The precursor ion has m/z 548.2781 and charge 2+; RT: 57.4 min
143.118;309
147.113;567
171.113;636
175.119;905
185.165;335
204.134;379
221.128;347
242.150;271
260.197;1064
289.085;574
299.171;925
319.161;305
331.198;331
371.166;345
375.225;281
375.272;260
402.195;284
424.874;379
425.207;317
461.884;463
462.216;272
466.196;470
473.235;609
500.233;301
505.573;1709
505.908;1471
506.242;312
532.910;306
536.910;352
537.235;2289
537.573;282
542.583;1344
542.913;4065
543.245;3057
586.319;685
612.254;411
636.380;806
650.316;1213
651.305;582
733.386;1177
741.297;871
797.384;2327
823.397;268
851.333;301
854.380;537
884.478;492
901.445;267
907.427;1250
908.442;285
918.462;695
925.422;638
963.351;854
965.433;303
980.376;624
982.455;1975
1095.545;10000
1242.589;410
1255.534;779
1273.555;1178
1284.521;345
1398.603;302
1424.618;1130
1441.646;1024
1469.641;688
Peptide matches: {"LGQFLAM[Oxidation]DGK": "99%"}
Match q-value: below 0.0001; Measured neutral mass: 1094.542 Da
Fragment ions: 147.11 -> y1, 204.13 -> y2, 319.16 -> y3, 466.20 -> y4, 537.24 -> y5, 650.32 -> y6, 797.38 -> y7, 171.11 -> b2, 299.17 -> b3, 402.20 -> y4-CH4SO, 473.24 -> y5-CH4SO, 586.32 -> y6-CH4SO, 733.39 -> y7-CH4SO, 907.43 -> y8-H2O, 918.46 -> y9-CH4SO, 965.43 -> y9-NH3, 143.12 -> a2, 1095.55 -> prec

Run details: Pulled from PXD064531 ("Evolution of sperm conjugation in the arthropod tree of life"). Conditions of this sample: organism: Cuerna striata; material: spermatostyles (pooled from several males); extract: SDS-PAGE gel slice, in-gel tryptic digest; fraction: gel slice 2. Digested with trypsin. Instrument = Orbitrap Fusion Lumos.